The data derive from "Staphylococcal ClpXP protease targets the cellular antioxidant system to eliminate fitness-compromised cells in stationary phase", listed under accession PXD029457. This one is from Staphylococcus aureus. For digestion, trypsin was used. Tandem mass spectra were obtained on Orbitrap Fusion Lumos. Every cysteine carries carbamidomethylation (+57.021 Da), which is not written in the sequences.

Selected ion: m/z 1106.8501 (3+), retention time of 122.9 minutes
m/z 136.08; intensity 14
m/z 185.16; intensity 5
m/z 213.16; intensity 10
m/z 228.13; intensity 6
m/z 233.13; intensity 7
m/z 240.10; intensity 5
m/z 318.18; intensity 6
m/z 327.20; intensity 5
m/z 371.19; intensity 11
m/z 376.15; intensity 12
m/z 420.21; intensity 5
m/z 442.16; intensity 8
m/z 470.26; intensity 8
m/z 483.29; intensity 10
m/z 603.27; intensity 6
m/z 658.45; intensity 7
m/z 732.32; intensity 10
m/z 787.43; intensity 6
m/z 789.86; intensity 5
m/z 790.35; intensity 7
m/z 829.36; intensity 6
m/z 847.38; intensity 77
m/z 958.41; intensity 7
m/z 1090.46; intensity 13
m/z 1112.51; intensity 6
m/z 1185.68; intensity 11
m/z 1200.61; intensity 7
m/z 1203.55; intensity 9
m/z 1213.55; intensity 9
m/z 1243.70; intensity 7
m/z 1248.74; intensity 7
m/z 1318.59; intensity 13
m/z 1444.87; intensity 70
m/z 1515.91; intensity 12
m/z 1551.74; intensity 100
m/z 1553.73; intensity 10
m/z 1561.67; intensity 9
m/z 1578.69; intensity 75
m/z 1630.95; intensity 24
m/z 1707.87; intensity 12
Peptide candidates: {"AFVEAVNELGGIYYDVPYDLNEPNTDDTGK": 0.90}
Mods: none; Chemical formula: C148H216N34O53; Calculated monoisotopic mass: 3317.5252 Da; Error: +1.0 ppm; Matched intensity: 43%; Backbone bonds with an ion: 8 of 29; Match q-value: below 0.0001
Annotation: Imm-Y 136.08 | int LN 228.13 | b3 318.18 | int PYD 376.15 | y4 420.21 | int YYD 442.16 | y7-H2O 732.32 | y8 847.38 | y9-H2O 958.41 | y10 1090.46 | b12 1200.61 | y11 1203.55 | y12 1318.59 | y14-NH3 1561.67 | y14 1578.69